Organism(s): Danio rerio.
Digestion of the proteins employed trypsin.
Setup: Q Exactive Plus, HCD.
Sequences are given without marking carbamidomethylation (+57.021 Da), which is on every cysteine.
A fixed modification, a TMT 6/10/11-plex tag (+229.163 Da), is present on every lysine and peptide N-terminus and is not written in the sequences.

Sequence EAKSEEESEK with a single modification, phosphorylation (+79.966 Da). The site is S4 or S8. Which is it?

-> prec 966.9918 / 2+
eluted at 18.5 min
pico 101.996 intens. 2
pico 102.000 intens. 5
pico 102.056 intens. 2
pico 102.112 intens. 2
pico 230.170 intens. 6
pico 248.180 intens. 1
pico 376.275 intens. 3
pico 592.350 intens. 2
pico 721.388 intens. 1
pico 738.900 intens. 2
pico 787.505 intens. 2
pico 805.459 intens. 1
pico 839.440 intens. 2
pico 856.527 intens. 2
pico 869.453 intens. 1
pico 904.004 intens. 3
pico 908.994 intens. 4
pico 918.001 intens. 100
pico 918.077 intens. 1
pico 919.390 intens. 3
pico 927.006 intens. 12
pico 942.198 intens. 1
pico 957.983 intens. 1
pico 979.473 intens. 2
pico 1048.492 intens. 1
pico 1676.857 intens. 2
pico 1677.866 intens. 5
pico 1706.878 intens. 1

The residue carrying it is S4: EAKS[Phospho]EEESEK. y3 at 592.350, y4 at 721.388 and y6 at 979.473 can be matched with the modification on S4, but not with it on S8.

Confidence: very high, 99%
Peak assignments: 376.275 (y1), 592.350 (y3), 721.388 (y4), 979.473 (y6), 787.505 (b3), 1048.492 (y7-H3PO4), 738.900 (y9-H3PO4 2+), 856.527 (b4-H3PO4), 918.001 (parent-H3PO4 2+), 957.983 (parent-H2O 2+), 102.056 (Imm-E), 230.170 (whole tag)